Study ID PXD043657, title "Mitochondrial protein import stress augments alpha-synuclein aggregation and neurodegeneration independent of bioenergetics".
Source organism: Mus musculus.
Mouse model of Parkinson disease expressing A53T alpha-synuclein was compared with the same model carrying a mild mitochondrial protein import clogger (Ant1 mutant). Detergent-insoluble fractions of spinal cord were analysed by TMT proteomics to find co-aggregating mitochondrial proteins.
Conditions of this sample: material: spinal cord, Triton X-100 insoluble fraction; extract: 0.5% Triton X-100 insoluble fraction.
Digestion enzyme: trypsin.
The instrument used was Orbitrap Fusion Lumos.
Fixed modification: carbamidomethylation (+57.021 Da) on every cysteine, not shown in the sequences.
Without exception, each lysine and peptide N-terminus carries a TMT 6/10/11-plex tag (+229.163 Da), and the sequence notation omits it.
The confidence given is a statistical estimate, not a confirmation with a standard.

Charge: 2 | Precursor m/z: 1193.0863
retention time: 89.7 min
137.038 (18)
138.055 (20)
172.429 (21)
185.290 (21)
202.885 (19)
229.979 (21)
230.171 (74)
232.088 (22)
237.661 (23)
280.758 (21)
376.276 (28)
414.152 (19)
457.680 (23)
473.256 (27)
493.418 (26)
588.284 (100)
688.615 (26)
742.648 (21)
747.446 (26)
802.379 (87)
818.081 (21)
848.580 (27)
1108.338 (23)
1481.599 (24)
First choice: NEDVDPM(ox)AASAEYELEK - 90%
Calculated mass: 2384.1459 Da
Mass error: +5.1 ppm
Intensity explained: 46%
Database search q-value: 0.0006
Measured neutral mass: 2384.158 Da
Residues the ladder does not order: N1-E2, V4-D5, P6-Y13, E14-E16
Peak identities:
230.171 cleaved tag
376.276 y1
473.256 b2
588.284 b3
747.446 y4
802.379 b5